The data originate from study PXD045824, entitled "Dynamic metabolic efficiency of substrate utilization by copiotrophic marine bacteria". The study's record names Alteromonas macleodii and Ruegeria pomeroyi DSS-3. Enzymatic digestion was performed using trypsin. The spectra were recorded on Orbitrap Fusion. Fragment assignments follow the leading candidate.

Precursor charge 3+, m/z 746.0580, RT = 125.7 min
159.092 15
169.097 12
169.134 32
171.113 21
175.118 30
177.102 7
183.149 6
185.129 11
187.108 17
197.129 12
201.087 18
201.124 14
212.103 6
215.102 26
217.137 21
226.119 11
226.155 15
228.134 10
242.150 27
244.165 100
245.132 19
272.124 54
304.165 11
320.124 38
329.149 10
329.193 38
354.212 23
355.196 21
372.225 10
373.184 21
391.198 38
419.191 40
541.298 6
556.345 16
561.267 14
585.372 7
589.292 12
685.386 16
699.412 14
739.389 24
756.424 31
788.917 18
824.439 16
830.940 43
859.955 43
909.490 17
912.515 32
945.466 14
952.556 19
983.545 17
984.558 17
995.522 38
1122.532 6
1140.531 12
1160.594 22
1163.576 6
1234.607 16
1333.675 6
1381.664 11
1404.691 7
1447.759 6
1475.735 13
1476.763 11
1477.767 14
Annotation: -
Match: none found
Observed mass: 2235.152 Da